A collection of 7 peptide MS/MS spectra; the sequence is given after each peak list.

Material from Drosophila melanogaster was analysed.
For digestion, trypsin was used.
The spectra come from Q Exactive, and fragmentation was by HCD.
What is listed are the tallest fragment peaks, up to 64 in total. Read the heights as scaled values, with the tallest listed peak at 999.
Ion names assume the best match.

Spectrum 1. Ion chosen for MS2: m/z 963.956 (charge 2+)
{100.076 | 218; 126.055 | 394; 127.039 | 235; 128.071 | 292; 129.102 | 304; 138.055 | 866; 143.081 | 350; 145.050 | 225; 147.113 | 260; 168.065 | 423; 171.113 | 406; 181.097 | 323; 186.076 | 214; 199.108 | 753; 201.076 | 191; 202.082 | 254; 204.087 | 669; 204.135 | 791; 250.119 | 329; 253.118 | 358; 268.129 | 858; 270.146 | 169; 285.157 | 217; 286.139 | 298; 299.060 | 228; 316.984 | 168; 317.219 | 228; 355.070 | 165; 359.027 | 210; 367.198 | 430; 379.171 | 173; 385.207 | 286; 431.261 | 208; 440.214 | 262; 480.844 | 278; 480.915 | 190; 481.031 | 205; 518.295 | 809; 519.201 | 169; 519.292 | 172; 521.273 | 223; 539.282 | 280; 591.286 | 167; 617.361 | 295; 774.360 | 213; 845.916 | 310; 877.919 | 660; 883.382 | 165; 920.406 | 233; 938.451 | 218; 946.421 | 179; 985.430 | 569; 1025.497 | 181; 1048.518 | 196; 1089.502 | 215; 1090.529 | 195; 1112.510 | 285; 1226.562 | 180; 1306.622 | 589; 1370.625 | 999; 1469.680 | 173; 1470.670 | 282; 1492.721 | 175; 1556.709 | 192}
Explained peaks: y1 = 147.113, y2 = 204.135, y3 = 317.219, y4 = 431.261, y5 = 518.295, y6 = 617.361, y9 = 938.451, y10 = 1025.497, y11 = 1112.510, y12 = 1226.562, y14 = 1370.625, y15 = 1469.680, y16 = 1556.709, y18^2 = 877.919, b3 = 270.146, y1-18 = 129.102, y14-64 = 1306.622, y16-64 = 1492.721, y18-64^2 = 845.916, b5-18 = 440.214, b6-18 = 539.282, int PTS-18 = 268.129, int NIG = 285.157, int PTS = 286.139, int PTSV = 385.207, y15+i = 1470.670
ID: ATPTSVGSNSSSSM(ox)VSNIGK
Certainty: 0.99
Formula: C76H131N23O33S
Cleavages seen: 15 of 19
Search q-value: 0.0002

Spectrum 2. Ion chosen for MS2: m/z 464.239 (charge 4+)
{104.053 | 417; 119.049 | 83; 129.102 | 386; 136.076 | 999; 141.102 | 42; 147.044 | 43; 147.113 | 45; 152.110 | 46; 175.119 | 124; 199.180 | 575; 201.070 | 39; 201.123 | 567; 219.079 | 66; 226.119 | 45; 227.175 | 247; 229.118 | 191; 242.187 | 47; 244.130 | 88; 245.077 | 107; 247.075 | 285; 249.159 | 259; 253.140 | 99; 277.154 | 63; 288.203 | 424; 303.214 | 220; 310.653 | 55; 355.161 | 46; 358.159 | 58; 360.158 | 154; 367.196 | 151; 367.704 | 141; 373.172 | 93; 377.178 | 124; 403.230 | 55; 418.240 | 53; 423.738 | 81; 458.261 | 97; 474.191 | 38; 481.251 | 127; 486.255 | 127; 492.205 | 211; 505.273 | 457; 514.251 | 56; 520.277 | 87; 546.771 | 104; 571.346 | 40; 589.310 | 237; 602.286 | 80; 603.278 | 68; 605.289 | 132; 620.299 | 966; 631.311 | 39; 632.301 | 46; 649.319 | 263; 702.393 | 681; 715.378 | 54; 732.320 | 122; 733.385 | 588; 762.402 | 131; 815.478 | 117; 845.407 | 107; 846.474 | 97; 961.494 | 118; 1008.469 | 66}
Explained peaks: y1 = 147.113, y2 = 303.214, y2^2 = 152.110, y3 = 418.240, y4 = 505.273, y4^2 = 253.140, y5 = 620.299, y5^2 = 310.653, y6 = 733.385, y6^2 = 367.196, y7 = 846.474, y7^2 = 423.738, y8 = 961.494, y8^2 = 481.251, y9^2 = 546.771, b2 = 277.154, b4 = 520.277, b5 = 649.319, b6 = 762.402, b8 = 1008.469, y1-18 = 129.102, y5-18 = 602.286, y5-17 = 603.278, y6-18 = 715.378, b5-18 = 631.311, b14-18^2 = 845.407, a2 = 249.159, int II-28 = 199.180, int DI-28 = 201.123, int MD-28 = 219.079, int II = 227.175, int DI = 229.118, int LK = 242.187, int KD = 244.130, int DE = 245.077, int MD = 247.075, int KDE-18 = 355.161, int DEI = 358.159, int IMD = 360.158, int KDE = 373.172, int DSDR = 474.191, int LKDE = 486.255, immonium M = 104.053, immonium Y = 136.076
ID: YLKDEIMDIIDSDRK
Certainty: 0.99
Formula: C80H132N20O28S
Cleavages seen: 12 of 14
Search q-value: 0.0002

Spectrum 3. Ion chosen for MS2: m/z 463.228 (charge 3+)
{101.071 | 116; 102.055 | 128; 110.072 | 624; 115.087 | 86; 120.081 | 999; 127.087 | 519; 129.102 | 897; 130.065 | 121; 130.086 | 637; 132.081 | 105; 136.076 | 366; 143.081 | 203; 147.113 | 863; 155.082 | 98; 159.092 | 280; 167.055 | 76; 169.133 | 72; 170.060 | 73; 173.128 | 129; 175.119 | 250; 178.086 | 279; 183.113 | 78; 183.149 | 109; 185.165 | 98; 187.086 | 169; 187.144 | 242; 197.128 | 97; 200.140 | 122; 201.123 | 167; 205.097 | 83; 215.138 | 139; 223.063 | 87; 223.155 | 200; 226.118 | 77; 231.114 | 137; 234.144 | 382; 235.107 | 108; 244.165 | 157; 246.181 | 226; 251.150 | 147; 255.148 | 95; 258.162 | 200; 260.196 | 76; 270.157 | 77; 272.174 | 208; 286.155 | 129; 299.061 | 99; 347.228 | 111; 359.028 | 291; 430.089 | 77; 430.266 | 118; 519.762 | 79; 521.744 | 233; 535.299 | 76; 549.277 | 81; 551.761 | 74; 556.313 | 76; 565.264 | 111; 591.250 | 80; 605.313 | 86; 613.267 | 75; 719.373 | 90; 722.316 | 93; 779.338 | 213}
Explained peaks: y1 = 147.113, y2 = 246.181, y9^2 = 551.761, b2 = 286.155, y1-18 = 129.102, y1-17 = 130.086, y9-64^2 = 519.762, a2 = 258.162, immonium E = 102.055, immonium H = 110.072, immonium W = 159.092
ID: VWLTNHM(ox)DEVK
Certainty: 0.90
Formula: C61H94N16O19S
Cleavages seen: 3 of 10
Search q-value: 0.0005

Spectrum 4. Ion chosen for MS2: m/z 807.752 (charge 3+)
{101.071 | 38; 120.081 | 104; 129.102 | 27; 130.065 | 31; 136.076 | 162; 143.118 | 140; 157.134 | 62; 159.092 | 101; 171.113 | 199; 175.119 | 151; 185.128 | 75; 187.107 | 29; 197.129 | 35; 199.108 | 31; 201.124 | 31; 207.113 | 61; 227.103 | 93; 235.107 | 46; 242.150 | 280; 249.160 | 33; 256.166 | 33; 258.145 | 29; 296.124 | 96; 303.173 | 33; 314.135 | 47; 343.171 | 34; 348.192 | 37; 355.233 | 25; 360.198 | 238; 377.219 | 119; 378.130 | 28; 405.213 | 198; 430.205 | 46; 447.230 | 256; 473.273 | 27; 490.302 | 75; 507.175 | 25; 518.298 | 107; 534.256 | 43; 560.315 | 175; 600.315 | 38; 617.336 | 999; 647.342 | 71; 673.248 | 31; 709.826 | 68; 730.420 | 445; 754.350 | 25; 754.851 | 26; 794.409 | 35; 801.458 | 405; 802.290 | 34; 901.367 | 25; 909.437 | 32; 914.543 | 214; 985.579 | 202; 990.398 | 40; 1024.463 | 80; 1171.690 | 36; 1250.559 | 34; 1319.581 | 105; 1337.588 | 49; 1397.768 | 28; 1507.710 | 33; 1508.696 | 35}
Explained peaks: y1 = 175.119, y3 = 360.198, y4 = 447.230, y5 = 560.315, y6 = 617.336, y7 = 730.420, y8 = 801.458, y9 = 914.543, y10 = 985.579, y12 = 1171.690, y14 = 1397.768, b2 = 171.113, b3 = 242.150, b4 = 405.213, b5 = 518.298, b6 = 647.342, b7 = 794.409, b8 = 909.437, b9 = 1024.463, b11 = 1250.559, b12 = 1337.588, y3-17 = 343.171, y4-17 = 430.205, y6-17 = 600.315, b12-18 = 1319.581, a2 = 143.118, a4 = 377.219, a5 = 490.302, int IA-28 = 157.134, int IA = 185.128, int SV = 187.107, int PE-28 = 199.108, int LS = 201.124, int AY-28 = 207.113, int PE = 227.103, int AY = 235.107, int ALA = 256.166, int SVA = 258.145, int PES-18 = 296.124, int PES = 314.135, int IAY = 348.192, int VALA = 355.233, int FDD = 378.130, int EFDD = 507.175, immonium Q = 101.071, immonium F = 120.081, immonium Y = 136.076
ID: GIAYIEFDDPESVALALGLSGQR
Certainty: 0.99
Formula: C108H169N27O36
Cleavages seen: 19 of 22
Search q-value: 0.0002

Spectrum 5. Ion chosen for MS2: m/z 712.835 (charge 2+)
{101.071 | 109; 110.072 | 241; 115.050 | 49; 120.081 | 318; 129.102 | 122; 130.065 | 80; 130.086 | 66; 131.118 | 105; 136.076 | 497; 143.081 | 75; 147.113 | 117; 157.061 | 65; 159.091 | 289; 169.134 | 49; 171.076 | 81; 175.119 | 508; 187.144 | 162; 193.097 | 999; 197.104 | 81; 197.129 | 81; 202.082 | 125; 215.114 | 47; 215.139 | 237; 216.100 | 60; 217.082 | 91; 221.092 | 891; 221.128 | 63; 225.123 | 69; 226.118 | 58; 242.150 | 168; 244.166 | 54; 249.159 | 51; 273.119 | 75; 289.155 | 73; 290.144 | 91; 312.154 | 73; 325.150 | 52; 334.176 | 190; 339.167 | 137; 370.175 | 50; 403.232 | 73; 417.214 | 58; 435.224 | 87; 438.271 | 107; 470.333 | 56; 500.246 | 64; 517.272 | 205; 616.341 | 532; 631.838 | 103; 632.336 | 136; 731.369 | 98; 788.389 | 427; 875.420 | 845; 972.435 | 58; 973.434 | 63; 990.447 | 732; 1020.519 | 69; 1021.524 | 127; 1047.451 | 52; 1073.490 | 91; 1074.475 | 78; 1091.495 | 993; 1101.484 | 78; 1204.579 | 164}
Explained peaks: y1 = 175.119, y2 = 290.144, y3 = 403.232, y4 = 517.272, y5 = 616.341, y6 = 731.369, y7 = 788.389, y8 = 875.420, y9 = 990.447, y10 = 1091.495, y11 = 1204.579, b2 = 221.092, b3 = 334.176, b4 = 435.224, y2-17 = 273.119, y4-17 = 500.246, y9-18 = 972.435, y10-18 = 1073.490, y10-17 = 1074.475, b4-18 = 417.214, a2 = 193.097, int LT-28 = 187.144, int LT-18 = 197.129, int LT = 215.139, int TD = 217.082, immonium Y = 136.076, y9-18+i = 973.434
ID: GYLTDSGDVNLDR
Certainty: 0.99
Formula: C59H93N17O24
Cleavages seen: 11 of 12
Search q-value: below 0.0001

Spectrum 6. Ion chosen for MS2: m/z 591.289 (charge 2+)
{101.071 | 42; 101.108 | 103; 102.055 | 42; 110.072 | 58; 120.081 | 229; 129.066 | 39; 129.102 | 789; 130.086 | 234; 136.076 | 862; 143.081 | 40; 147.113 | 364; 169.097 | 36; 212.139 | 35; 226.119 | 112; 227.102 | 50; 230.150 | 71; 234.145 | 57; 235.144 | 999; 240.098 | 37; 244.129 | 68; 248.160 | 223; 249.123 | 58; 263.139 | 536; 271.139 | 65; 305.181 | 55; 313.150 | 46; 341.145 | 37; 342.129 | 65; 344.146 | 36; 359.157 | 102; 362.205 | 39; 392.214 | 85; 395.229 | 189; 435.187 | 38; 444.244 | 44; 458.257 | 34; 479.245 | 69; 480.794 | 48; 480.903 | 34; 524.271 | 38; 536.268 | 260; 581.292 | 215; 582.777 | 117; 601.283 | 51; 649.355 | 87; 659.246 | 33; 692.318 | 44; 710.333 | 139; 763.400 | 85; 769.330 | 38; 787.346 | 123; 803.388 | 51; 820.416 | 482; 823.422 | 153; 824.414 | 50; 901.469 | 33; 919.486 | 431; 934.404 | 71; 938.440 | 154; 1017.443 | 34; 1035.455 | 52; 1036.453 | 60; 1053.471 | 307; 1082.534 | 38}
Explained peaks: y1 = 147.113, y2 = 248.160, y3 = 395.229, y4 = 524.271, y5 = 581.292, y6 = 710.333, y7 = 823.422, y8 = 938.440, y9 = 1053.471, b2 = 244.129, b3 = 359.157, b5 = 601.283, b7 = 787.346, b8 = 934.404, b9 = 1035.455, y1-18 = 129.102, y1-17 = 130.086, y2-18 = 230.150, y6-18 = 692.318, y9-17 = 1036.453, b2-18 = 226.119, b2-17 = 227.102, b3-18 = 341.145, b3-17 = 342.129, b7-18 = 769.330, b9-18 = 1017.443, a1 = 101.108, precursor-17^2 = 582.777, int DDL = 344.146, int GEFT = 435.187, immonium E = 102.055, immonium F = 120.081
ID: KDDLEGEFTK
Certainty: 0.99
Formula: C51H80N12O20
Cleavages seen: 9 of 9
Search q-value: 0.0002

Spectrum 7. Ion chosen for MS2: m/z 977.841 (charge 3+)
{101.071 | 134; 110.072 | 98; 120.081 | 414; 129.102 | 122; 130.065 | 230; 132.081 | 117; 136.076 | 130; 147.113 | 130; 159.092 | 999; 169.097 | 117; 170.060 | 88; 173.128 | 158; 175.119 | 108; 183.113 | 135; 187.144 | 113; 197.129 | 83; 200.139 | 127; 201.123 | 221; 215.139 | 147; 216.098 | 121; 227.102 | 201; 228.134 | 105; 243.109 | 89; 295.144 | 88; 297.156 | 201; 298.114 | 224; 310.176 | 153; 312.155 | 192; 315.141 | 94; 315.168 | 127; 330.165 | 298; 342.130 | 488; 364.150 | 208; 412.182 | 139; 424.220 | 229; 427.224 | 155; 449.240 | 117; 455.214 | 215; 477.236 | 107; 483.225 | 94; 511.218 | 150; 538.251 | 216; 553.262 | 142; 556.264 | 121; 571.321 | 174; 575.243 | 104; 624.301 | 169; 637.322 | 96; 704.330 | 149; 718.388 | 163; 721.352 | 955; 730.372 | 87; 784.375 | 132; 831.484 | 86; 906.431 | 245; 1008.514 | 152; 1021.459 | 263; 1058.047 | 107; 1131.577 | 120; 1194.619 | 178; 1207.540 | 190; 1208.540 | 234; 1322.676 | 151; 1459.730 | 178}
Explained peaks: y1 = 175.119, y5 = 571.321, y6 = 718.388, y10 = 1194.619, y11 = 1322.676, y12 = 1459.730, y12^2 = 730.372, y17^2 = 1008.514, y18^2 = 1058.047, y19^2 = 1131.577, b2 = 201.123, b3 = 315.168, b2-18 = 183.113, b3-18 = 297.156, a2 = 173.128, int SFE = 364.150, int SFEI = 477.236, immonium Q = 101.071, immonium H = 110.072, immonium F = 120.081
ID: VTNLNQFVSNELLHQSFEIFGPIER
Certainty: 0.99
Formula: C133H203N35O40
Cleavages seen: 11 of 24
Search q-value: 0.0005